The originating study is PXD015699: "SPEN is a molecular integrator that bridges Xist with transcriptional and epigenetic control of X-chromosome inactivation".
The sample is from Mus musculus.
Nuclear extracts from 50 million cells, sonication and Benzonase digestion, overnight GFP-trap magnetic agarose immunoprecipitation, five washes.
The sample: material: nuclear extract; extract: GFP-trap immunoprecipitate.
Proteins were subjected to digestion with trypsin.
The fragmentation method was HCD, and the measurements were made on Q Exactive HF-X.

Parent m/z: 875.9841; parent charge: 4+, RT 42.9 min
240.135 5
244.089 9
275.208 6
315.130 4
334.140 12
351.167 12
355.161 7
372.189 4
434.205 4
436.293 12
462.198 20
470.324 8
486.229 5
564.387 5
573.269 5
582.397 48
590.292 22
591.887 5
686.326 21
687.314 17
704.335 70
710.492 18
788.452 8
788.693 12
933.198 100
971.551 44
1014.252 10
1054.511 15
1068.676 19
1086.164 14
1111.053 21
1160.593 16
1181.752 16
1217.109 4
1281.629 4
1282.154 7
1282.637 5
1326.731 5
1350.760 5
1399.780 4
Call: FADQKNPPNQSSNERPPSLLVIETKKPPLKK
How sure: 90%
Mods: none
Elemental formula: C156H258N44O47
Share of listed intensity explained: 75%
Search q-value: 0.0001
Source protein: U2 snRNP-associated SURP motif-containing protein (U2surp, Q6NV83)
Neutral mass: 3499.907 Da
Marked peaks: 933.198 y25+++, 704.335 b6, 582.397 y5, 590.292 b5, 1111.053 b20++, 686.326 b6-H2O, 462.198 b4, 1068.676 y9, 710.492 y6, 687.314 b6-NH3, 1160.593 b21++, 1181.752 y10, 1054.511 b19++, 436.293 internal KPPL, 334.140 b3, 470.324 y8++, 275.208 y2, 486.229 internal DQKN, 573.269 b5-NH3, 1350.760 y24++, 315.130 internal ADQ, 434.205 a4, 372.189 internal DQK